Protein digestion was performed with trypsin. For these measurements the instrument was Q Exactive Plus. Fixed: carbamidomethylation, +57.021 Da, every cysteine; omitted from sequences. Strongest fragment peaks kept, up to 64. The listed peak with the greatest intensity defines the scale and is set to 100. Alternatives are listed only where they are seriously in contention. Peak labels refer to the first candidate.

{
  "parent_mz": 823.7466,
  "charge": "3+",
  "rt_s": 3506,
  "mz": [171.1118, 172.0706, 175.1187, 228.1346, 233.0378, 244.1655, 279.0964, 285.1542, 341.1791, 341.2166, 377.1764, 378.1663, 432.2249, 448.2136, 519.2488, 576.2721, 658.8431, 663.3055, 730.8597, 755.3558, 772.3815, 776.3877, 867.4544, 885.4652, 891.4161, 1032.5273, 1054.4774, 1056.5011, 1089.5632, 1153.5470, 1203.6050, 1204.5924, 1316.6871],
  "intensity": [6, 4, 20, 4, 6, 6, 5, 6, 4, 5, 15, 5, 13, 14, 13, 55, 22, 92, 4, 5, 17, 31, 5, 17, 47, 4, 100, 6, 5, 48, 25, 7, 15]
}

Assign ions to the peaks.
175.12 -> y1 | 377.18 -> y3 | 448.21 -> y4 | 519.25 -> y5 | 576.27 -> y6 | 663.31 -> y7 | 776.39 -> y8 | 891.42 -> y9 | 1054.48 -> y10 | 1153.55 -> y11 | 171.11 -> b2 | 772.38 -> b8 | 885.47 -> b9 | 1032.53 -> b10 | 1089.56 -> b11 | 1203.61 -> b12 | 1316.69 -> b13 | 341.18 -> b4-H2O | 755.36 -> b8-NH3 | 867.45 -> b9-H2O | 172.07 -> int NG | 228.13 -> int NI | 279.10 -> int YD | 285.15 -> int NGI | 378.17 -> int VYD | 432.22 -> int IFGN

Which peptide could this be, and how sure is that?
VASTENGIIFGNIVYDISGAASDR
Match probability: 99%

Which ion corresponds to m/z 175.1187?
m/z 175.1187 is identified as y1, representing the last residue (R), charge 1+.

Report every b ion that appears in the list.
b2, b8, b9, b10, b11, b12 and b13.